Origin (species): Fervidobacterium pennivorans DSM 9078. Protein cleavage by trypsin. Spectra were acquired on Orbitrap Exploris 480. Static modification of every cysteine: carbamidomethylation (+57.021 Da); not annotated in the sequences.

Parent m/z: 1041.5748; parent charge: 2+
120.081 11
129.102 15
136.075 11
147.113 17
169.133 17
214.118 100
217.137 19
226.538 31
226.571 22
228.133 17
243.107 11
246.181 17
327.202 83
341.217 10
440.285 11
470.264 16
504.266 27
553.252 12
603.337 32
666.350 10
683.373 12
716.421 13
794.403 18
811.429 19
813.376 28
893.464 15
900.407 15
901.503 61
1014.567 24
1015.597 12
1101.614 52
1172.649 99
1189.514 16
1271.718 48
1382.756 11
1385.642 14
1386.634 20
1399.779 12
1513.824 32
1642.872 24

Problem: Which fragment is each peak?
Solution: 147.113 = y1 +K | 246.181 = y2 +V | 504.266 = y4 +EE | 603.337 = y5 +V | 716.421 = y6 +I | 901.503 = y8 +GQ | 1101.614 = y10 +SL | 1172.649 = y11 +A | 1271.718 = y12 +V | 1399.779 = y13 +Q | 1513.824 = y14 +N | 1642.872 = y15 +E | 214.118 = b2 +VN | 327.202 = b3 +L | 440.285 = b4 +L | 683.373 = b6 +EN | 811.429 = b7 +Q | 129.102 = y1-H2O | 1382.756 = y13-NH3 | 666.350 = b6-NH3 | 794.403 = b7-NH3 | 893.464 = b8-NH3 | 228.133 = internal-NL | 243.107 = internal-NQ | 341.217 = internal-NLL | 470.264 = internal-NLLE

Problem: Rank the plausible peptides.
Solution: VNLLENQVASLGQIVEEVK
P(correct): 0.99
Next best: none in contention

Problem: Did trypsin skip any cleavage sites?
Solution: No missed cleavages.

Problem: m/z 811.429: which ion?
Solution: Peak m/z 811.429 -> b7: the first 7 residues (VNLLENQ), charge 1+.